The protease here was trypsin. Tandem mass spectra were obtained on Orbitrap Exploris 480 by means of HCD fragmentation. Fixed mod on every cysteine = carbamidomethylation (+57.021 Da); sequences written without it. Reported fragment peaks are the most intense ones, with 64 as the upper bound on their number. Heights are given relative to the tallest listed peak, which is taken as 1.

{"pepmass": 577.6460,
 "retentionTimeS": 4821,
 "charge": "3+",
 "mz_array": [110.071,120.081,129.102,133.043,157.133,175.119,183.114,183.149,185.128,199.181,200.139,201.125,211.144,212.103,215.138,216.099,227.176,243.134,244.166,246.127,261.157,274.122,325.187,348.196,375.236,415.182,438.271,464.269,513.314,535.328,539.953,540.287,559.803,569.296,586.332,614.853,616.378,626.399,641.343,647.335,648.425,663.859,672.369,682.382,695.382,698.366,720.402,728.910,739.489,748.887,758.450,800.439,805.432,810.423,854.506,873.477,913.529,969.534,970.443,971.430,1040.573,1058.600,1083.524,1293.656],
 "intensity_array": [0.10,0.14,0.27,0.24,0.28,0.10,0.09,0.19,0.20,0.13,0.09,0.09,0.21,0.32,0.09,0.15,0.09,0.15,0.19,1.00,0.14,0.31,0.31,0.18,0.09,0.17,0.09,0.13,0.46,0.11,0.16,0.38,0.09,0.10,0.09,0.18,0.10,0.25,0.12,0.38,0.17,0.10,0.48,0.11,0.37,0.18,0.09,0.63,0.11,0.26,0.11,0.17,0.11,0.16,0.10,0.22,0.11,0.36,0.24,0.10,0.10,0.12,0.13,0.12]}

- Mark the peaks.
  m/z 261.157: y3 +GGK
m/z 695.382: y7
m/z 348.196: y7++
m/z 970.443: y9 +CD
m/z 1083.524: y10 +I
m/z 1293.656: y12 +PI
m/z 647.335: y12++
m/z 539.953: y15+++ +PNL
m/z 211.144: b2 +IP
m/z 325.187: b3 +N
m/z 438.271: b4 +L
m/z 535.328: b5 +P
m/z 129.102: y1-H2O
m/z 183.149: a2
m/z 110.071: imm. H
m/z 133.043: imm. C(cam)

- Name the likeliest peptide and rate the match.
  IPNLPIICDPSHIGGK, probability 0.99